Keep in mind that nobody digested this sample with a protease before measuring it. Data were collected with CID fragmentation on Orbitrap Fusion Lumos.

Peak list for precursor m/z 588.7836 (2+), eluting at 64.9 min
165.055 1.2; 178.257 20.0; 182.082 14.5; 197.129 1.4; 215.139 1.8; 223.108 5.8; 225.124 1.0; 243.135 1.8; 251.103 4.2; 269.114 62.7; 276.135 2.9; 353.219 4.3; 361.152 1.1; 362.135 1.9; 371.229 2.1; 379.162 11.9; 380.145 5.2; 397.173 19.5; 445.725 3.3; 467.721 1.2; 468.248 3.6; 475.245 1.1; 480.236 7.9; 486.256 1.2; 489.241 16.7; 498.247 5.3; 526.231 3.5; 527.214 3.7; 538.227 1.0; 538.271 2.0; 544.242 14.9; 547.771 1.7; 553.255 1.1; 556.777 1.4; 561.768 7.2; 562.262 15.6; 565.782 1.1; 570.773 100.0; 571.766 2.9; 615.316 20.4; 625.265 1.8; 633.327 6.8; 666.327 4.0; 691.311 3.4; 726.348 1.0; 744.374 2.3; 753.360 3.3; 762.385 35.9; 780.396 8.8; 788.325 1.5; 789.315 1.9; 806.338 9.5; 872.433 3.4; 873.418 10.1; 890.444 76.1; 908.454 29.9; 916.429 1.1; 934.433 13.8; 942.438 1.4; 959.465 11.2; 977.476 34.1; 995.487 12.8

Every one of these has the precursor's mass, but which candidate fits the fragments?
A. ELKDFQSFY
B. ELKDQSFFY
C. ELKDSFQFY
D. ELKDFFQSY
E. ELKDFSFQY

Option D: ELKDFFQSY. Matches (b and y ions) = 12 for A, 10 for B, 10 for C, 16 for D and 12 for E.

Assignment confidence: near certain, 99%
Peak assignments: 182.082 [y1] | 269.114 [y2] | 397.173 [y3] | 544.242 [y4] | 691.311 [y5] | 806.338 [y6] | 934.433 [y7] | 467.721 [y7^2] | 243.135 [b2] | 371.229 [b3] | 486.256 [b4] | 633.327 [b5] | 780.396 [b6] | 908.454 [b7] | 995.487 [b8] | 498.247 [b8^2] | 251.103 [y2-H2O] | 379.162 [y3-H2O] | 380.145 [y3-NH3] | 526.231 [y4-H2O] | 527.214 [y4-NH3] | 788.325 [y6-H2O] | 789.315 [y6-NH3] | 916.429 [y7-H2O] | 225.124 [b2-H2O] | 353.219 [b3-H2O] | 468.248 [b4-H2O] | 615.316 [b5-H2O] | 762.385 [b6-H2O] | 890.444 [b7-H2O] | 445.725 [b7-H2O^2] | 977.476 [b8-H2O] | 489.241 [b8-H2O^2] | 215.139 [a2] | 276.135 [int. FQ] | 538.227 [int. DFFQ] | 538.271 [int. KDFF]